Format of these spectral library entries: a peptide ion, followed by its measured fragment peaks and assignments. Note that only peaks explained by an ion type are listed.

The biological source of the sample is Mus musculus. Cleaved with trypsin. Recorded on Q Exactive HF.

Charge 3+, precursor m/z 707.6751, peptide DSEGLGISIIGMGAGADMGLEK
102.055 <13> <imm. E>
104.053 <64> <imm. M>
129.102 <17> <y1-18>
147.113 <11> <y1>
171.112 <9> <int GL>
175.071 <11> <a2>
185.055 <14> <b2-18>
186.087 <9> <int GAG>
187.070 <10> <int EG>
189.069 <13> <int GM>
203.066 <16> <b2>
258.144 <13> <y2-18>
276.154 <11> <y2>
314.097 <10> <b3-18>
371.228 <14> <y3-18>
389.129 <13> <b4>
446.260 <16> <y4>
559.236 <12> <b6>
577.299 <51> <y5>
672.316 <11> <b7>
692.324 <19> <y6>
741.337 <19> <b8-18>
759.352 <17> <b8>
763.364 <17> <y7>
820.384 <100> <y8>
854.426 <11> <b9-18>
891.422 <37> <y9>
948.442 <94> <y10>
1079.477 <13> <y11>
1136.505 <61> <y12>
Estimated confidence: 0.99